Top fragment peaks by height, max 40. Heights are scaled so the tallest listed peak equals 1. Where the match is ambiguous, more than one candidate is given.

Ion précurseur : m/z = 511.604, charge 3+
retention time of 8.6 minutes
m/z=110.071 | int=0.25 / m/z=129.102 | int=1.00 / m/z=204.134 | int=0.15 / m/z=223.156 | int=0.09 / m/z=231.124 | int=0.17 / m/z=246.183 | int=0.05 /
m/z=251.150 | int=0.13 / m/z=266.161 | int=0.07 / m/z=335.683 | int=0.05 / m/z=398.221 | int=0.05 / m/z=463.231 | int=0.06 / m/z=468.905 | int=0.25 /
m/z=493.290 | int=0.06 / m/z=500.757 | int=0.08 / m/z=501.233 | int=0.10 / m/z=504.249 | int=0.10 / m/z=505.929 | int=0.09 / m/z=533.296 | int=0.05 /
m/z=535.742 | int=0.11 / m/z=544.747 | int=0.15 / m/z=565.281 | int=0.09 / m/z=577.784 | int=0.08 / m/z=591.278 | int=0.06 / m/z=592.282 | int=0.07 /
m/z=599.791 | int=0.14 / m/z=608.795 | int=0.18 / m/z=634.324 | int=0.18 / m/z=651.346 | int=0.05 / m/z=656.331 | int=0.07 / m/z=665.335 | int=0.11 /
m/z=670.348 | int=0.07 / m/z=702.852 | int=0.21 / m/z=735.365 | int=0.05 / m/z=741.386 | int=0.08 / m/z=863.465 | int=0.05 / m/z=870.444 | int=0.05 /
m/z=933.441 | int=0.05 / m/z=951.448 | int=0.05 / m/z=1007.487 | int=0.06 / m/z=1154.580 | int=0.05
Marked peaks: 204.134 = y2 +KG, 533.296 = y5 +ESL, 670.348 = y6 +H, 335.683 = y6++, 741.386 = y7 +A, 870.444 = y8 +E, 1007.487 = y9 +H, 504.249 = y9++, 1154.580 = y10 +F, 577.784 = y10++, 634.324 = y11++ +L, 702.852 = y12++ +H, 468.905 = y12+++, 266.161 = b2 +KH, 863.465 = b7, 500.757 = b8++ +H, 565.281 = b9++ +E, 608.795 = b10++ +S, 665.335 = b11++ +L, 599.791 = b10-H2O++, 656.331 = b11-H2O++, 505.929 = p-NH3+++, 223.156 = int. HL-CO, 251.150 = int. HL, 398.221 = int. HLF, 110.071 = Imm-H
Top candidate: KHLFHEAHESLKG
Est. probability: 0.99
Molecular formula: C69H105N21O19
Monoisotopic mass: 1531.7896 Da
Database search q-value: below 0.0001
Protein: Transporter, hydrophobe/amphiphile efflux-1 (HAE1) family (Amuc_2042, B2UP81)
Residues: 1059-1071
Species: Akkermansia muciniphila
Measured neutral mass: 1531.790 Da
Order taken from the database: K12-G13

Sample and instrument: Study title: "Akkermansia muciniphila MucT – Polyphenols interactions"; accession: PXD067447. The specimen is from Akkermansia muciniphila ATCC BAA-835. Sample conditions: strain: MucT (ATCC BAA-835); material: cells; medium: basal medium; treatment: vehicle control; time: 21 h. Digestion was done with trypsin. Acquisition details: instrument Orbitrap Exploris 480, fragmentation HCD.